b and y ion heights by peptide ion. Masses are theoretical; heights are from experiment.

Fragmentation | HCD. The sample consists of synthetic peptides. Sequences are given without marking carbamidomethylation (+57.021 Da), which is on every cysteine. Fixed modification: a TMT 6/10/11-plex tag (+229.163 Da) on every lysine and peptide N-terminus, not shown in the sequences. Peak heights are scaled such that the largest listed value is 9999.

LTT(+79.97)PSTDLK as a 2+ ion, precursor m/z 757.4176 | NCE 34
343.254 <5400> <b1>, 376.276 <3899> <y1>
444.302 <2300> <b2>, 489.360 <8398> <y2>
604.387 <1100> <y3>, 625.316 <400> <b3>
705.434 <1100> <y4>, 792.466 <700> <y5>
889.519 <9999> <y6>, 1025.475 <400> <b7>

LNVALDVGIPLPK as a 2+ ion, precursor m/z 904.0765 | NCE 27
343.254 <1200> <b1>, 376.276 <1200> <y1>
457.297 <900> <b2>, 473.328 <9701> <y2>
556.366 <1700> <b3>, 586.413 <200> <y3>
627.403 <1500> <b4>, 683.465 <9999> <y4>
740.487 <1500> <b5>, 796.549 <600> <y5>
853.571 <1999> <y6>, 855.514 <3899> <b6>
952.639 <1600> <y7>, 954.582 <2400> <b7>
1011.604 <1999> <b8>, 1067.666 <800> <y8>
1124.688 <5200> <b9>, 1180.750 <500> <y9>
1251.787 <400> <y10>, 1334.824 <1400> <b11>
1464.899 <200> <y12>

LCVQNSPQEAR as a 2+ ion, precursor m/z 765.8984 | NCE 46
175.119 <7201> <y1>, 246.156 <7001> <y2>
343.254 <5898> <b1>, 375.199 <700> <y3>
503.285 <9999> <b2>, 600.310 <2900> <y5>
602.353 <4599> <b3>, 687.342 <1400> <y6>
730.412 <4399> <b4>, 801.385 <800> <y7>
844.455 <2800> <b5>, 929.444 <600> <y8>
931.487 <1000> <b6>, 1028.512 <700> <y9>
1188.543 <800> <y10>, 1285.641 <200> <b9>

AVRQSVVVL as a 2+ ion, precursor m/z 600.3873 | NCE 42
132.102 <1300> <y1>, 231.170 <2800> <y2>
301.207 <1800> <b1>, 330.239 <100> <y3>
342.721 <1000> <b4^2>, 386.237 <7797> <b5^2>
400.276 <2300> <b2>, 435.772 <9999> <b6^2>
485.306 <9501> <b7^2>, 534.840 <2199> <b8^2>
556.377 <1300> <b3>, 684.435 <300> <b4>
771.467 <1100> <b5>, 800.499 <300> <y7>
870.536 <2500> <b6>, 899.567 <300> <y8>
969.604 <1500> <b7>, 1068.673 <200> <b8>

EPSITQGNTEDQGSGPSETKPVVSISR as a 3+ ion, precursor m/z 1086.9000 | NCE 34
175.119 <1999> <y1>, 262.151 <1200> <y2>
359.213 <9999> <b1>, 375.235 <700> <y3>
456.266 <500> <b2>, 462.267 <2700> <y4>
543.298 <2500> <b3>, 557.861 <600> <y8^2>
561.336 <1300> <y5>, 608.385 <1600> <y9^2>
656.382 <3601> <b4>, 660.404 <400> <y6>
757.457 <8798> <y7>, 764.948 <1800> <y12^2>
793.459 <2199> <y13^2>, 836.975 <800> <y14^2>
865.486 <1800> <y15^2>, 885.488 <1899> <b6>
929.515 <3999> <y16^2>, 942.509 <1000> <b7>
987.029 <900> <y17^2>, 1051.550 <500> <y18^2>
1056.552 <1800> <b8>, 1114.715 <700> <y8>
1157.600 <700> <b9>, 1159.095 <300> <y20^2>
1187.606 <800> <y21^2>, 1215.762 <1500> <y9>
1251.635 <1300> <y22^2>, 1286.643 <600> <b10>
1302.159 <1000> <y23^2>, 1344.805 <500> <y10>
1349.682 <400> <b22^2>, 1401.670 <2400> <b11>
1431.837 <700> <y11>, 1442.732 <800> <b24^2>
1450.744 <1700> <y26^2>, 1528.890 <1400> <y12>
1542.791 <1100> <b26^2>, 1585.911 <1200> <y13>
1672.943 <600> <y14>, 1729.965 <1300> <y15>
1858.023 <700> <y16>, 1973.050 <600> <y17>

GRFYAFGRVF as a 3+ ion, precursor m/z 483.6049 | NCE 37
166.086 <4096> <y1>, 222.150 <3855> <b2^2>
265.155 <1084> <y2>, 287.192 <602> <b1>
377.216 <482> <b4^2>, 412.734 <2289> <b5^2>
478.277 <7109> <y4>, 486.269 <2529> <b6^2>
514.779 <3977> <b7^2>, 625.346 <9999> <y5>
696.383 <9760> <y6>, 824.462 <723> <b5>
859.446 <4096> <y7>, 1006.515 <2169> <y8>
1028.552 <482> <b7>

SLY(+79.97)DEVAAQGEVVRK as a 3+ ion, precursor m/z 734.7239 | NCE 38
317.202 <4099> <b1>, 365.760 <4199> <y4^2>
376.276 <9999> <y1>, 430.286 <2900> <b2>
458.793 <2400> <y6^2>, 522.822 <2300> <y7^2>
558.340 <2900> <y8^2>, 593.859 <5497> <y9^2>
643.393 <5097> <y10^2>, 673.316 <1500> <b3>
707.914 <9198> <y11^2>, 765.428 <1000> <y12^2>
788.343 <5600> <b4>, 886.943 <1200> <y13^2>
913.948 <2199> <b14^2>, 916.578 <2199> <y6>
917.385 <7201> <b5>, 943.485 <1800> <y14^2>
1016.454 <3100> <b6>, 1087.491 <1899> <b7>
1115.673 <1800> <y8>, 1158.528 <1500> <b8>
1186.711 <1899> <y9>

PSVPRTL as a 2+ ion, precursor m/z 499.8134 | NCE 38
132.102 <1800> <y1>, 233.150 <2700> <y2>
383.742 <5000> <b5^2>, 414.255 <3701> <b2>
434.266 <1999> <b6^2>, 486.303 <3100> <y4>
513.323 <9999> <b3>, 585.372 <500> <y5>
672.404 <1800> <y6>